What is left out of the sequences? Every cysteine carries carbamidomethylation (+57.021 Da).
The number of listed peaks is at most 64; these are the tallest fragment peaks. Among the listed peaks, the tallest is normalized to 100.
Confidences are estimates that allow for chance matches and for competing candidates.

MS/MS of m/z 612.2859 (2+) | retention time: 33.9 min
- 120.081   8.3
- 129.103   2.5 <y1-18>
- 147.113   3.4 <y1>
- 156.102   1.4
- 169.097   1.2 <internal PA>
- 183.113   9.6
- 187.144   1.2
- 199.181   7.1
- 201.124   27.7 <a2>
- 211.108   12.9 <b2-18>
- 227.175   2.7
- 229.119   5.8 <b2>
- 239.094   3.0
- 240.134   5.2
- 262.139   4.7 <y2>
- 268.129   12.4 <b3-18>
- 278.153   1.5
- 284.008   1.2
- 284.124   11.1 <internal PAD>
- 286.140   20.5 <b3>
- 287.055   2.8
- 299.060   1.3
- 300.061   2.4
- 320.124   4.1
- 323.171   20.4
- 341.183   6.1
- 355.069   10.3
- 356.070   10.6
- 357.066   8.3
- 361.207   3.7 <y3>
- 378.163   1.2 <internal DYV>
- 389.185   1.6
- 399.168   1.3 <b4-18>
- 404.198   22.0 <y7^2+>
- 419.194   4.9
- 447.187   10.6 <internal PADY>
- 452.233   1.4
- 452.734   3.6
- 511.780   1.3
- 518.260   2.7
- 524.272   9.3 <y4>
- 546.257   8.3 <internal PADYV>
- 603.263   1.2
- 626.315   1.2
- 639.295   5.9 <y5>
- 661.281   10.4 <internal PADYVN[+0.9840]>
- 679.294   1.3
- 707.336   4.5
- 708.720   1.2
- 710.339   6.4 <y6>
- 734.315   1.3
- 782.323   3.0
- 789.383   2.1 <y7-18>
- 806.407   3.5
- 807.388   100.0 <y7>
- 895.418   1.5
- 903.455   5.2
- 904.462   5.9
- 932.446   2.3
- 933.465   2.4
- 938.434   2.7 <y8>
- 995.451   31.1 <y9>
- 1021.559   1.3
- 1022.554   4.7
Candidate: EVGMPADYVN[+0.9840]K (0.99)
Formula: C53H82N12O19S
Theoretical neutral mass: 1222.5540 Da
Mass error: +2.7 ppm
Share of listed intensity explained: 66%
Bond coverage: 9 of 10
Organism: Homo sapiens
Precursor neutral mass: 1222.557 Da
Order taken from the database: E1-V2

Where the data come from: Organism(s): Homo sapiens. The enzyme used for digestion was trypsin. Frag. method: HCD.